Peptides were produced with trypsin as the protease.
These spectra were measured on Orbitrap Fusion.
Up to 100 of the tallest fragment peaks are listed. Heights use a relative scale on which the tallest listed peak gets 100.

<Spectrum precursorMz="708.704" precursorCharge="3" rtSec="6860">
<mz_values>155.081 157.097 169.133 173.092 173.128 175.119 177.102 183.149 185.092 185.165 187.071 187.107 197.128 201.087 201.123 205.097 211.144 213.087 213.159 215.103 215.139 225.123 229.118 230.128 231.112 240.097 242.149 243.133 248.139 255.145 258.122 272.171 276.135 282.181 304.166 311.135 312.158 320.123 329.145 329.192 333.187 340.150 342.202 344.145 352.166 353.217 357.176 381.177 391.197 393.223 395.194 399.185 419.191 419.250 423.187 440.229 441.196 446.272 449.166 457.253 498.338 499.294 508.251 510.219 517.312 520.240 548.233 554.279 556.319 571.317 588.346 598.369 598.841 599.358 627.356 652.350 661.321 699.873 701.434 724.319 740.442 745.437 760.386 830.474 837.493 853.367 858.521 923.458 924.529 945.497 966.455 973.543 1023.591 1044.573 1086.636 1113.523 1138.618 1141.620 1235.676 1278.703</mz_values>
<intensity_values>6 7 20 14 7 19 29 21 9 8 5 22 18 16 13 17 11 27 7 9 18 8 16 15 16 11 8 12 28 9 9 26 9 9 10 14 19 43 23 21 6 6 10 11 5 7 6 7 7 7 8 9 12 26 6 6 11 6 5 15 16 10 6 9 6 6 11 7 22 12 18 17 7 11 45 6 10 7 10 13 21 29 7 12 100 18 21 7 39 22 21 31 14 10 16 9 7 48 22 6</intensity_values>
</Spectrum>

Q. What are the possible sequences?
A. GFDVEIVEPDVSPLAVQGPR
Estimated probability: 99%

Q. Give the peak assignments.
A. {"175.119": "y1", "272.171": "y2", "329.192": "y3", "457.253": "y4", "556.319": "y5", "627.356": "y6", "740.442": "y7", "837.493": "y8", "419.250": "y8^2+", "924.529": "y9", "1023.591": "y10", "1138.618": "y11", "1235.676": "y12", "205.097": "b2", "320.123": "b3", "419.191": "b4", "548.233": "b5", "661.321": "b6", "760.386": "b7", "255.145": "y2-17", "440.229": "y4-17", "177.102": "a2", "391.197": "a4", "520.240": "a5", "282.181": "internal PLA", "312.158": "internal PDV", "342.202": "internal VEI", "344.145": "internal DVE", "399.185": "internal PDVS", "441.196": "internal VEPD"}